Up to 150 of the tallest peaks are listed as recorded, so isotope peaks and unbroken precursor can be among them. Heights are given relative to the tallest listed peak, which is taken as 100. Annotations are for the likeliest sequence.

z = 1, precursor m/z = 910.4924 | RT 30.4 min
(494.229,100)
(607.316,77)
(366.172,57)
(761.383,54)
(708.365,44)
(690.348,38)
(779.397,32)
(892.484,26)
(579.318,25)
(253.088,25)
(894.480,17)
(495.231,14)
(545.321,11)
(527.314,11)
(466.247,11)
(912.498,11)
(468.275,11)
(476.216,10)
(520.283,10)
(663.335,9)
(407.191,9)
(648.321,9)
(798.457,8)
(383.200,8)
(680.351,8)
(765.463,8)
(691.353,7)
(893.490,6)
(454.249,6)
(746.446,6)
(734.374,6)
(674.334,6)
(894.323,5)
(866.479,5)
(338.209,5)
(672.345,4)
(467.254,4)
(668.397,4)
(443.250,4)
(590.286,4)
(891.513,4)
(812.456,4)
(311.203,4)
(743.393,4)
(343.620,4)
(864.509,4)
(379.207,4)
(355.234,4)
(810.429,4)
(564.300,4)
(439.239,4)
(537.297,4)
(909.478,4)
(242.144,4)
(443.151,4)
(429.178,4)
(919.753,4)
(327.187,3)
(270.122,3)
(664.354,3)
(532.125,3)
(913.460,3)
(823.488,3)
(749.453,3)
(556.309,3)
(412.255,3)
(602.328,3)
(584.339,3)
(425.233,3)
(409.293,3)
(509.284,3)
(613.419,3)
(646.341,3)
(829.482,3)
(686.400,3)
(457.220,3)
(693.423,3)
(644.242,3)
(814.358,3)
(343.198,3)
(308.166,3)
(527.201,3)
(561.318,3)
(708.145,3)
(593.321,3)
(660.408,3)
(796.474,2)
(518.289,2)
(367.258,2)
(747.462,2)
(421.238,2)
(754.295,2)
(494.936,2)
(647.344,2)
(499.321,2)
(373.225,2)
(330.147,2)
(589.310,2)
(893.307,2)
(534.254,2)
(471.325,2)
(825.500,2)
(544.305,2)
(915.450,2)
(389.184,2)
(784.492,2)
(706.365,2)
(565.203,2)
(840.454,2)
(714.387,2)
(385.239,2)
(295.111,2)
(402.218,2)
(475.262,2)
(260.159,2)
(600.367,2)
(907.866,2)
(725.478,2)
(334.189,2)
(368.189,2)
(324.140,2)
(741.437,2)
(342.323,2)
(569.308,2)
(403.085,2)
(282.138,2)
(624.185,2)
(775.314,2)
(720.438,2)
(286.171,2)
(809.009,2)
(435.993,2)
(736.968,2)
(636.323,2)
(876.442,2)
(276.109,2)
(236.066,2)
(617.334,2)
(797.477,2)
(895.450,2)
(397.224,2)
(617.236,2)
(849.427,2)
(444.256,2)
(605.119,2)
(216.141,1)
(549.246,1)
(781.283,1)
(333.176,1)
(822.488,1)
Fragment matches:
- b4, 494.229
- b5, 607.316
- b3, 366.172
- b7-H2O, 761.383
- b6, 708.365
- b6-H2O, 690.348
- b7, 779.397
- prec-H2O, 892.484
- a5, 579.318
- b2, 253.088
- b4 13C, 495.231
- y5, 545.321
- y5-H2O, 527.314
- b4-H2O, 476.216
- b6-H2O 13C, 691.353
- prec-H2O 13C, 893.490
- b5-NH3, 590.286
- internal-HIQ, 379.207
- internal-IQI, 355.234
- internal-IQ, 242.144
- internal-QIT, 343.198
- b5-H2O, 589.310
- y3-H2O, 286.171
Rank 1: DHIQITAL, very strong, 99%
Mods: none; Error: -7.5 ppm; Bond coverage: 6 of 7; From protein: Ubiquitin thioesterase OTUB2 (OTUB2, Q96DC9); Position in protein: 176-183; Protein's organism: Homo sapiens; Measured neutral mass: 909.485 Da; Stretches of unproven order: D1-H2

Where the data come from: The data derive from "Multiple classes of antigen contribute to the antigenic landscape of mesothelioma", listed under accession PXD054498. The biological material was derived from Homo sapiens. The sample: material: pleural effusion cells; clinical group: epithelioid malignant pleural mesothelioma; extract: HLA class I peptides (W6/32 immunoprecipitation). Was there a digestion step? No, the peptides were measured without protease treatment. Instrument | Bruker Daltonics timsTOF series.